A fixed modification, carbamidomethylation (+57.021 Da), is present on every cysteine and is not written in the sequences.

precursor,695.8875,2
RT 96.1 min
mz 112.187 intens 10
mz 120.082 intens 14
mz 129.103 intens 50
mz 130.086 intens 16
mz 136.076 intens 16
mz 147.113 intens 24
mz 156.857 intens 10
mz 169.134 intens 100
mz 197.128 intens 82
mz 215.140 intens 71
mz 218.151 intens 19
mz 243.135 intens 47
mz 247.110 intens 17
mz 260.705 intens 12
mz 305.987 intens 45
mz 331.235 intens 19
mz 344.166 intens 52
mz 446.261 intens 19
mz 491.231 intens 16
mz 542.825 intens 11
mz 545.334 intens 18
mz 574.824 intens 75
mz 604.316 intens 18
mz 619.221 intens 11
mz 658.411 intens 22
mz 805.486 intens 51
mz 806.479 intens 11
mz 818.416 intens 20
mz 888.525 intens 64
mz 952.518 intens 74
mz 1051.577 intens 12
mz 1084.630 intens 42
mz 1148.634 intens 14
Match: IEPVM(ox)FIVDIAK (high)
PTMs: oxidation on M5 | Chemical formula: C65H107N13O18S | Calculated mass: 1389.7578 Da | Matched intensity: 84% | Bonds covered: 10 of 11 | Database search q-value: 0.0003 | Protein's organism: Clostridioides difficile | Precursor neutral mass: 1389.760 Da
Fragment ions:
y1	147.113
y2	218.151
y3	331.235
y4	446.261
y5	545.334
y6	658.411
y7	805.486
y8	952.518
y9	1051.577
y10	1148.634
y10 2+	574.824
b2	243.135
y1-H2O	129.103
y1-NH3	130.086
y8-CH4SO	888.525
y10-CH4SO 2+	542.825
a2	215.140
int PV-CO	169.134
int PV	197.128
int VM(ox)	247.110
int PVM(ox)	344.166
int PVM(ox)F	491.231
int PVM(ox)FI	604.316
immonium F	120.082

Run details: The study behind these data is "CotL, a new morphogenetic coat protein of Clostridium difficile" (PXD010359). Organism: Clostridioides difficile 630. Conditions of this sample: strain: 630; material: spores; extract: total spore proteins, urea 8 M. Peptides were generated by digestion with trypsin. Instrument = Q Exactive HF; fragmentation = HCD.